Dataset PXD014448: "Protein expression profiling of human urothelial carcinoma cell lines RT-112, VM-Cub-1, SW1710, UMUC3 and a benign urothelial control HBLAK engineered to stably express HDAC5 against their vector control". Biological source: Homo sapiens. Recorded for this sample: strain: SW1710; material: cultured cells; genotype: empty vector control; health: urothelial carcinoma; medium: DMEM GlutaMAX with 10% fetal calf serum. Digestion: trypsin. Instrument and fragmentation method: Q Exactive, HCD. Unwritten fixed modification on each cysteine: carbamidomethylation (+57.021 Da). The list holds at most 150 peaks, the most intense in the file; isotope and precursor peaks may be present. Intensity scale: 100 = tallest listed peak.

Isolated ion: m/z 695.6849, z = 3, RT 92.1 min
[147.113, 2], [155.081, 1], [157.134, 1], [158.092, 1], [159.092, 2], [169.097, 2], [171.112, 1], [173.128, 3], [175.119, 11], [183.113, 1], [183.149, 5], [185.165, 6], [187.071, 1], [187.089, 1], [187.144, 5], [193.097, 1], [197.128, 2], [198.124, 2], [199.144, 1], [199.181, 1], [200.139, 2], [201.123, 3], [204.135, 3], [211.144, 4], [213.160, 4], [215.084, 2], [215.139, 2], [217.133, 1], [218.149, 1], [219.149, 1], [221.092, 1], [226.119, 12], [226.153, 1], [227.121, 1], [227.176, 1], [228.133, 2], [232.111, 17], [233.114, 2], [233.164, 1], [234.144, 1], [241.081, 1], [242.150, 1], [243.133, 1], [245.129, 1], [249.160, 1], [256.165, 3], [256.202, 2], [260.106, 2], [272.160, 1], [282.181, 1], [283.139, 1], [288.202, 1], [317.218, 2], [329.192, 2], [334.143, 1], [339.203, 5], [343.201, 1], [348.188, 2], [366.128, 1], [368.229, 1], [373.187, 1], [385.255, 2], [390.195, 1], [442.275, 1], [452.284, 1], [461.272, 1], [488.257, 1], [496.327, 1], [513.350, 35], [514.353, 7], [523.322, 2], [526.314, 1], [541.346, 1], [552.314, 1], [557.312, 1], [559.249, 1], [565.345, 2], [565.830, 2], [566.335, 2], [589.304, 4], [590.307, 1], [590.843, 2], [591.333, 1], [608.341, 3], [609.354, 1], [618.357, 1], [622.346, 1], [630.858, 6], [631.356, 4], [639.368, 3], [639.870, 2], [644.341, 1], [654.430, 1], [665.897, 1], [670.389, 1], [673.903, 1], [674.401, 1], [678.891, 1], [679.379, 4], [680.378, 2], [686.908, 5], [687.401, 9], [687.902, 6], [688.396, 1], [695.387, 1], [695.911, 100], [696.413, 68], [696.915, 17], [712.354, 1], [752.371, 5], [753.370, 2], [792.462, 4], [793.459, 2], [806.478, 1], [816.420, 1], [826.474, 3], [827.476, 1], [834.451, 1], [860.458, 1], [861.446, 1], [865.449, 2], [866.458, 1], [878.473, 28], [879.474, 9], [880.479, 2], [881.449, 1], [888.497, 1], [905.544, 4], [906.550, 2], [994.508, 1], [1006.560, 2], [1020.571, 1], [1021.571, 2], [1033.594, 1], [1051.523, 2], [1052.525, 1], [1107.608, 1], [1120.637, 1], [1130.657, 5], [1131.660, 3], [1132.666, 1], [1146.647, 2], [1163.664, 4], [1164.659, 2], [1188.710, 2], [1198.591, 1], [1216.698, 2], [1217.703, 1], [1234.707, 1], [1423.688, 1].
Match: TLQATFPGAFGELYTQNAR (prob. 0.90)
Modified residues: none
Chemical formula: C94H141N25O29
Intensity explained: 8%
Bonds covered: 12 of 18
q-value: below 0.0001
Protein match: Glypican-1 (GPC1, P35052)
Taxon: Homo sapiens
Measured neutral mass: 2084.033 Da
Labelled peaks:
y1-17: 158.09
y1: 175.12
a2: 187.14
b2-18: 197.13
b2: 215.14
b3: 343.20
y4: 488.26
y5: 589.30
y5 M+1: 590.31
b6-18: 644.34
y13^2: 712.35
y6: 752.37
y6 M+1: 753.37
b8: 816.42
y7: 865.45
y7 M+1: 866.46
y8: 994.51
y9: 1051.52
y9 M+1: 1052.53
y10: 1198.59
y13: 1423.69